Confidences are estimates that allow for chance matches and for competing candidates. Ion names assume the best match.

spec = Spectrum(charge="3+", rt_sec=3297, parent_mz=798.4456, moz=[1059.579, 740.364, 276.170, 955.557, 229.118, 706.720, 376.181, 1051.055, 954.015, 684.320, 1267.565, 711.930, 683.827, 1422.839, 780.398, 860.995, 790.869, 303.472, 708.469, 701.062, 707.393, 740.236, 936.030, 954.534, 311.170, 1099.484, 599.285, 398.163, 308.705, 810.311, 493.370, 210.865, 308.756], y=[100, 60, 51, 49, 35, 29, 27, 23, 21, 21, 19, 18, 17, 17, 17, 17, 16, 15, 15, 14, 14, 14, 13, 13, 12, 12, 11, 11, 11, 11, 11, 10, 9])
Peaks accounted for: 376.181 y3 +KND, 955.557 y8, 860.995 y16^2, 1059.579 y20^2, 706.720 y20^3, 276.170 b2 +FK, 1051.055 y20-NH3^2, 398.163 internal PNGE
Ranking:
#1 FKPNGEVAEGPAIKPLKQIKND (0.60)
#2 anything else (0.40)
Neutral mass: 2392.315 Da

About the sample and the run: The sample is from Bacillus atrophaeus ATCC 9372. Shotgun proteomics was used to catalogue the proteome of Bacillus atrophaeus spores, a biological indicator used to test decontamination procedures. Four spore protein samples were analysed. Conditions of this sample: strain: ATCC 9372; material: spores; extract: SDS-PAGE single band, trypsin digest. Protease used: trypsin. Instrument | Q Exactive HF.